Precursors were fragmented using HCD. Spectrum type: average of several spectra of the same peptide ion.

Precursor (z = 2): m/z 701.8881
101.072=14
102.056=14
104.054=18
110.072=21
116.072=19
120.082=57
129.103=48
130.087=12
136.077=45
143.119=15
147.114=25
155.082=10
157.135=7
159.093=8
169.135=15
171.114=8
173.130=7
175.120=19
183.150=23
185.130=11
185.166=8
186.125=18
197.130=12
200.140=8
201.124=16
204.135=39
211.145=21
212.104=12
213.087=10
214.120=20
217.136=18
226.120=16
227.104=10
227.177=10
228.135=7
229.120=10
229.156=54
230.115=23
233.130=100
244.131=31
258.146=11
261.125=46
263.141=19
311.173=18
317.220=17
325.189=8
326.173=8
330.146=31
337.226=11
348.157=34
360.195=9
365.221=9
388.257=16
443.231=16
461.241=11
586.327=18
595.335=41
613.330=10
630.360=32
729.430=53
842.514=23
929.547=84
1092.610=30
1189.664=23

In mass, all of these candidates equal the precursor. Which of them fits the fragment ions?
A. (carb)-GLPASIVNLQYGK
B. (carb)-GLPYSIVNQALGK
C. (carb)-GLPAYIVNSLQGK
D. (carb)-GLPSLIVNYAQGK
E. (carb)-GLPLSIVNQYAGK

B ((carb)-GLPYSIVNQALGK). A count of matched b and y ions gives 7 for A, 14 for B, 7 for C, 7 for D and 7 for E.

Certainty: 99%
Ion assignments: 147.11 -> y1 +K | 204.14 -> y2 +G | 317.22 -> y3 +L | 388.26 -> y4 +A | 630.36 -> y6 +NQ | 729.43 -> y7 +V | 365.22 -> y7 2+ | 842.51 -> y8 +I | 929.55 -> y9 +S | 1092.61 -> y10 +Y | 1189.66 -> y11 +P | 595.34 -> y11 2+ | 214.12 -> b2 +(carb)-GL | 311.17 -> b3 +P | 129.10 -> y1-H2O | 130.09 -> y1-NH3 | 613.33 -> y6-NH3 | 586.33 -> y11-H2O 2+ | 186.13 -> a2 | 330.15 -> internal PYS-H2O | 348.16 -> internal PYS | 461.24 -> internal LPYS | 101.07 -> Imm-Q | 136.08 -> Imm-Y